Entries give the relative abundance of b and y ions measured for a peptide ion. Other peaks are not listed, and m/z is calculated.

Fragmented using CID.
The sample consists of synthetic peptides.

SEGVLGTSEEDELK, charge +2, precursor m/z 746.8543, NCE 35
217.082 21 b2
260.197 19 y2
274.103 81 b3
373.172 143 b4
389.239 13 y3
425.195 1 y7²⁺
475.719 1 y8²⁺
486.256 157 b5
504.230 45 y9²⁺
504.266 45 y4
543.277 24 b6
560.772 47 y10²⁺
610.306 13 y11²⁺
633.309 53 y5
638.817 85 y12²⁺
644.325 44 b7
703.338 11 y13²⁺
731.357 19 b8
762.352 80 y6
849.384 271 y7
860.400 16 b9
950.431 205 y8
989.442 132 b10
1007.453 999 y9
1104.469 29 b11
1120.537 717 y10
1219.605 20 y11
1233.512 32 b12
1276.627 70 y12
1346.596 41 b13

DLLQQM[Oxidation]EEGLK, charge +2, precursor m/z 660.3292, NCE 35
229.118 109 b2
260.197 15 y2
288.155 2 y5²⁺
317.218 81 y3
342.202 113 b3
361.673 4 y6²⁺
446.261 74 y4
470.261 53 b4
489.732 261 y8²⁺
546.274 999 y9²⁺
575.304 88 y5
598.320 70 b5
602.816 32 y10²⁺
722.339 190 y6
745.355 40 b6
850.398 442 y7
874.398 47 b7
978.456 419 y8
1003.440 72 b8
1060.462 33 b9
1091.540 83 y9
1173.546 229 b10

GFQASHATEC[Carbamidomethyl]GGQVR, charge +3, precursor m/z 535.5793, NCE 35
175.119 63 y1
205.097 115 b2
230.137 9 y4²⁺
258.648 32 y5²⁺
274.187 82 y2
333.156 151 b3
338.663 423 y6²⁺
350.164 5 b7²⁺
400.688 204 b8²⁺
402.246 83 y3
403.185 192 y7²⁺
404.193 167 b4
453.709 18 y8²⁺
459.267 260 y4
465.209 330 b9²⁺
489.227 96 y9²⁺
491.225 138 b5
516.289 668 y5
545.225 284 b10²⁺
557.757 57 y10²⁺
573.735 269 b11²⁺
601.273 274 y11²⁺
602.246 69 b12²⁺
628.284 248 b6
636.791 931 y12²⁺
666.275 160 b13²⁺
676.320 582 y6
699.321 51 b7
700.820 999 y13²⁺
715.810 198 b14²⁺
774.355 9 y14²⁺
800.369 199 b8
805.362 133 y7
906.410 14 y8
929.411 179 b9
977.447 2 y9
1089.442 6 b10
1114.506 2 y10

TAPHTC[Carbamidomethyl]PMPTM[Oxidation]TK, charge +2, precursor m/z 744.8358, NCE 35
248.160 4 y2
270.145 4 b3
395.196 10 y3
407.204 15 b4
411.198 2 y7²⁺
491.214 7 y8²⁺
496.244 23 y4
497.218 5 b9²⁺
508.251 73 b5
547.742 12 b10²⁺
593.296 75 y5
610.267 26 y10²⁺
621.259 14 b11²⁺
658.793 999 y11²⁺
668.282 51 b6
671.783 15 b12²⁺
694.312 17 y12²⁺
724.337 17 y6
765.335 1 b7
821.390 100 y7
896.375 69 b8
981.420 71 y8
993.428 4 b9
1082.468 90 y9
1094.476 8 b10
1219.527 21 y10
1241.511 15 b11
1316.580 19 y11
1342.559 10 b12

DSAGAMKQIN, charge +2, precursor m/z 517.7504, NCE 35
203.066 30 b2
246.145 82 y2
274.103 28 b3
317.173 3 y5²⁺
331.125 53 b4
331.152 53 b7²⁺
352.692 8 y6²⁺
374.203 42 y3
381.202 8 y7²⁺
395.182 61 b8²⁺
402.162 208 b5
416.721 164 y8²⁺
451.724 202 b9²⁺
460.237 32 y9²⁺
502.298 258 y4
533.202 119 b6
633.339 425 y5
661.297 58 b7
704.376 106 y6
761.397 219 y7
789.356 308 b8
832.435 55 y8
902.440 999 b9
919.467 1 y9

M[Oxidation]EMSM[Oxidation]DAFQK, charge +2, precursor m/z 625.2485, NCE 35
275.171 145 y2
277.085 324 b2
378.173 27 y6²⁺
408.126 376 b3
421.689 8 y7²⁺
422.240 266 y3
487.210 88 y8²⁺
493.277 314 y4
495.158 220 b4
551.731 70 y9²⁺
608.304 648 y5
642.193 67 b5
755.339 209 y6
757.220 175 b6
828.257 214 b7
842.371 999 y7
973.412 856 y8
975.326 371 b8
1102.454 221 y9
1103.384 428 b9

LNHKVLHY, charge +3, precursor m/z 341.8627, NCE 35
160.074 1 y2²⁺
182.081 846 y1
183.100 87 b3²⁺
216.616 6 y3²⁺
228.134 99 b2
247.148 78 b4²⁺
266.150 95 y4²⁺
296.682 165 b5²⁺
319.140 55 y2
330.197 736 y5²⁺
353.224 13 b6²⁺
365.193 337 b3
398.727 464 y6²⁺
421.753 823 b7²⁺
432.224 419 y3
455.748 999 y7²⁺
493.288 29 b4
531.293 85 y4
592.357 6 b5
659.388 25 y5
705.441 6 b6

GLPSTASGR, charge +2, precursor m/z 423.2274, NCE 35
171.113 20 b2
175.119 6 y1
232.140 6 y2
246.132 1 y5²⁺
268.166 3 b3
289.648 1 y6²⁺
319.172 12 y3
338.175 999 y7²⁺
355.198 5 b4
390.210 23 y4
394.717 2 y8²⁺
456.245 13 b5
491.257 11 y5
527.282 12 b6
578.289 9 y6
614.314 6 b7
671.336 3 b8
675.342 83 y7